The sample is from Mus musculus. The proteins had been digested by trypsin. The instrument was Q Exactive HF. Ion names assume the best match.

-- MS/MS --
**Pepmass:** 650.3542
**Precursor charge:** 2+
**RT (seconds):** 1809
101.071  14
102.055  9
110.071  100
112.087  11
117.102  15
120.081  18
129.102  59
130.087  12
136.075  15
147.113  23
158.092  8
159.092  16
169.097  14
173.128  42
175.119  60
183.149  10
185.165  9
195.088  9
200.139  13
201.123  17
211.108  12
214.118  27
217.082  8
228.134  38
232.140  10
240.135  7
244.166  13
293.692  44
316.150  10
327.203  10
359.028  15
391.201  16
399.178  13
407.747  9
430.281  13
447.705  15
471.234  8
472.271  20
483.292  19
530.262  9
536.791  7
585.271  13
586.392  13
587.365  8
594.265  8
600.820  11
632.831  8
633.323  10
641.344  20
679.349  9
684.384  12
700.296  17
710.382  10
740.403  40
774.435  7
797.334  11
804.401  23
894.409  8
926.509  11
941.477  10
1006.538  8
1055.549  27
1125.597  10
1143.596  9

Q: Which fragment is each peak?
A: y1 at 175.119, y2 at 232.140, y4 at 430.281, y5(2+) at 293.692, y7(2+) at 407.747, y8(2+) at 472.271, y9(2+) at 536.791, y10(2+) at 600.820, b2 at 228.134, b10 at 1125.597, y1-17 at 158.092, y6-17 at 684.384, y8-17 at 926.509, y9-17 at 1055.549, b2-17 at 211.108, a2 at 200.139, p-18(2+) at 641.344, immonium Q at 101.071, immonium E at 102.055, immonium R-17 at 112.087

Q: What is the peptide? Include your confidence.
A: VQEEIDRVVGR
How sure: confident

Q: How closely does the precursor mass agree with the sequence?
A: Theoretical m/z = 650.3544, thus error = -0.3 ppm.

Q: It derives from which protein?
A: Cytochrome P450 2F2 (Cyp2f2, P33267), residues 324 to 334; it is shared, with other genes numbering 1.

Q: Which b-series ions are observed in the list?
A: b2 and b10.

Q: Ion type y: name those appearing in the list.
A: y1, y2, y4, y5, y7, y8, y9 and y10.